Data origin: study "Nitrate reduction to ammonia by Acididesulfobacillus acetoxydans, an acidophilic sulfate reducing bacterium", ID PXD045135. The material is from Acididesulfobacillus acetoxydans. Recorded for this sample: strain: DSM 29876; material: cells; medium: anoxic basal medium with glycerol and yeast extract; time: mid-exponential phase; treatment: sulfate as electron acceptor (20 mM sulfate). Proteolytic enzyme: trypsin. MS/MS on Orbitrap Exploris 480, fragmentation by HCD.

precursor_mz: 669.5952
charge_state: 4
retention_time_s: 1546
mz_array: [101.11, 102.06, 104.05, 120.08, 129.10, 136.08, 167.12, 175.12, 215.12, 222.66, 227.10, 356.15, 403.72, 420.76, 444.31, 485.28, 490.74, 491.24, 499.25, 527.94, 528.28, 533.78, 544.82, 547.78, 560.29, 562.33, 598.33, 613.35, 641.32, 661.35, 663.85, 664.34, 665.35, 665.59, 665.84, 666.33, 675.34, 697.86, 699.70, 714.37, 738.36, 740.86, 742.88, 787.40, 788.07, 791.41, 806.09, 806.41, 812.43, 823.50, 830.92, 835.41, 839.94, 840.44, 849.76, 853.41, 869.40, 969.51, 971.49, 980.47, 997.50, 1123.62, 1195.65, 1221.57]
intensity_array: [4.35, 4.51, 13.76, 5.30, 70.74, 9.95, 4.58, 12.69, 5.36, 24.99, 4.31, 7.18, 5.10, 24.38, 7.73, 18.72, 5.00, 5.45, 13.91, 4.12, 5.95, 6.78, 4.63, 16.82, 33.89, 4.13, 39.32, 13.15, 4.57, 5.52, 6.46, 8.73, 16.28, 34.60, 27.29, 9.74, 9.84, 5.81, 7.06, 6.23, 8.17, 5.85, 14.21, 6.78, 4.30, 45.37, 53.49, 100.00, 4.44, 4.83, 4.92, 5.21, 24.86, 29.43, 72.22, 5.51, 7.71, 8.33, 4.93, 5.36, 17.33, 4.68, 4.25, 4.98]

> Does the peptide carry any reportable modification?
No modifications to list.

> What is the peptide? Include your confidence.
KMGFDRVYPPGTMPEEPIADLRR, probability 99%

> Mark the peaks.
175.12  y1
444.31  y3
222.66  y3 2+
420.76  y7 2+
485.28  y8 2+
1195.65  y10
598.33  y10 2+
663.85  y11 2+
714.37  y12 2+
742.88  y13 2+
791.41  y14 2+
527.94  y14 3+
839.94  y15 2+
560.29  y15 3+
806.09  y21 3+
849.76  y22 3+
997.50  b8
499.25  b8 2+
547.78  b9 2+
675.34  b12 2+
740.86  b13 2+
613.35  y5-NH3
980.47  b8-NH3
490.74  b8-NH3 2+
666.33  b12-H2O 2+
101.11  a1
969.51  a8
227.10  PE internal
356.15  PEE internal
102.06  imm(E)
104.05  imm(M)
120.08  imm(F)
136.08  imm(Y)
491.24  b8-NH3 2+ 13C
528.28  y14 3+ 13C
806.41  y21 3+ 13C
840.44  y15 2+ 13C

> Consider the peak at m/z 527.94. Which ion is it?
m/z 527.94 represents y14 3+, namely the last 14 residues (PGTMPEEPIADLRR), charge 3+.